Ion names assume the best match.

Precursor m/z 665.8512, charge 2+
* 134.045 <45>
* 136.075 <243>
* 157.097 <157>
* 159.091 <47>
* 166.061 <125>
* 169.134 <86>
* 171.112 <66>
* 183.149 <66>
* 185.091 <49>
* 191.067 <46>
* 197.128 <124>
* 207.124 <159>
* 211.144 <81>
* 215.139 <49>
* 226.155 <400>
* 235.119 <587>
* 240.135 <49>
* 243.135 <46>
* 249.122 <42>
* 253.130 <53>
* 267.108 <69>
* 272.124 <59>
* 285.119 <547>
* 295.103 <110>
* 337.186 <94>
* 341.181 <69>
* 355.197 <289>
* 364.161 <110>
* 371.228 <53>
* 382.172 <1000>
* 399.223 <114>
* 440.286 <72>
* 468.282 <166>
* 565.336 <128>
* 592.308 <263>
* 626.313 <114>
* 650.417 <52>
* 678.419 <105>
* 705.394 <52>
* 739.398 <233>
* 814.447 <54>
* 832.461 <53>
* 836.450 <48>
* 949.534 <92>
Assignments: {"285.119": "y2 +HE", "382.172": "y3 +P", "592.308": "y5 +PL", "705.394": "y6 +I", "157.097": "b2 +GV", "272.124": "b3 +D", "626.313": "b6 +PKE", "739.398": "b7 +I", "836.450": "b8 +P", "949.534": "b9 +L", "267.108": "y2-18", "364.161": "y3-18", "183.149": "internal IP-28", "207.124": "internal PH-28", "211.144": "internal IP", "215.139": "internal EI-28", "226.155": "internal PK", "235.119": "internal PH", "243.135": "internal EI", "337.186": "internal PKE-18", "341.181": "internal DPK", "355.197": "internal PKE", "371.228": "internal KEI", "468.282": "internal PKEI", "565.336": "internal PKEIP", "678.419": "internal PKEIPL"}
Peptide call: GVDPKEIPLPHE
Probability: 99%
Mods: none
Elemental formula: C60H95N15O19
Theoretical neutral mass: 1329.6929 Da
Mass error: -3.8 ppm
Order not fixed by the main ion series: G1-V2, P4-E6, H11-E12

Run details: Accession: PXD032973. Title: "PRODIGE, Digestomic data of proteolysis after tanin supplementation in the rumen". The sample comes from Medicago x varia. No protease step here; the peptides were measured undigested.